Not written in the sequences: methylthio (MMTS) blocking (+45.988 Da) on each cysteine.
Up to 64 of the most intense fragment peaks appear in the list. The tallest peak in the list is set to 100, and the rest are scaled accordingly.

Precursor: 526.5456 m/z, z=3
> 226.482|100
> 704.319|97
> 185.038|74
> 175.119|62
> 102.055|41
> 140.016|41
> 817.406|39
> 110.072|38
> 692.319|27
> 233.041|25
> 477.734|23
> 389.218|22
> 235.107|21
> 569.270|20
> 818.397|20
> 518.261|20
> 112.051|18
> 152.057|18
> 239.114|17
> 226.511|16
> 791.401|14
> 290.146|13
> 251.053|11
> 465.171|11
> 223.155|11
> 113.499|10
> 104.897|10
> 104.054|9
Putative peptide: ECEDTHLGEEVDR
Confidence in the match: very strong, 99%
Elemental formula: C61H96N18O27S2 | Theoretical neutral mass: 1576.6134 Da | Intensity explained: 46% | Cleavages seen: 7 of 12 | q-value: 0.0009 | From protein: Nardilysin (NRDC, O43847) | Position in protein: 1026-1038 | Order taken from the database: E1-T5, G8-E9
Marked peaks:
> 226.482|100 ?
> 704.319|97 y6
> 185.038|74 ?
> 175.119|62 y1
> 102.055|41 a1
> 140.016|41 ?
> 817.406|39 y7
> 110.072|38 imm. H
> 692.319|27 ?
> 233.041|25 ?
> 477.734|23 y8++
> 389.218|22 y3
> 235.107|21 ?
> 569.270|20 ?
> 818.397|20 ?
> 518.261|20 y4
> 112.051|18 ?
> 152.057|18 ?
> 239.114|17 int TH
> 226.511|16 ?
> 791.401|14 ?
> 290.146|13 y2
> 251.053|11 a2
> 465.171|11 ?
> 223.155|11 ?
> 113.499|10 ?
> 104.897|10 ?
> 104.054|9 ?

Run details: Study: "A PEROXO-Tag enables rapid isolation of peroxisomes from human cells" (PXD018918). Material from Homo sapiens was analysed. Sample conditions: strain: HEK293T; material: whole-cell lysate; extract: none (whole-cell digest); pool: Control-PEROXO and HA-PEROXO cells combined, high pH fractionated. Enzyme: trypsin. The data come from Q Exactive HF-X.